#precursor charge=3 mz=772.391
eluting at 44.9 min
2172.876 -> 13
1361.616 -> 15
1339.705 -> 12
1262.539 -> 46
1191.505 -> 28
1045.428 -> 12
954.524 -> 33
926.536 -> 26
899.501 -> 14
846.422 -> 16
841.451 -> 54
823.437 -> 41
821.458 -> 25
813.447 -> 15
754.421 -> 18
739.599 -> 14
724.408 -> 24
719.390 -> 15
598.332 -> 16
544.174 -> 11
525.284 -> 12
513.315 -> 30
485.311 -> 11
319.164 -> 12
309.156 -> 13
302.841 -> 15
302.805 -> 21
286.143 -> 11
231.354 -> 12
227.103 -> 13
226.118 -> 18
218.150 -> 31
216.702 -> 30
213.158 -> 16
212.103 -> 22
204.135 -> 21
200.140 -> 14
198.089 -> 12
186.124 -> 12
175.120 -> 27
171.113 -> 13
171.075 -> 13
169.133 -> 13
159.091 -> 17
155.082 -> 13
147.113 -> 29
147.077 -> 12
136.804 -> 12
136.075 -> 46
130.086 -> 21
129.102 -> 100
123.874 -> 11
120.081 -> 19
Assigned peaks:
147.11,y1 +K
218.15,y2 +A
846.42,y7
1191.51,y10 +DDD
1262.54,y11 +A
1361.62,y12 +V
598.33,b6
754.42,b8 +VG
841.45,b9 +S
954.52,b10 +I
129.10,y1-H2O
130.09,y1-NH3
200.14,y2-H2O
823.44,b9-H2O
926.54,a10
Candidate peptides: {"LRSPSGVGSIVADDDEDRLDAK": "90%"}
Mods: none | Chemical formula: C95H159N29O38 | Calculated monoisotopic mass: 2314.1401 Da | Intensity explained: 44% | Cleavages seen: 9 of 21 | Precursor neutral mass: 2314.151 Da

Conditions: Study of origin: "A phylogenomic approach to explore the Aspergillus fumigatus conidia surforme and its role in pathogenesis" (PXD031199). Conditions of this sample: material: conidial surface peptides (trypsin shaving); medium: potato dextrose agar. Digestion was done with trypsin. Data acquired on Q Exactive HF.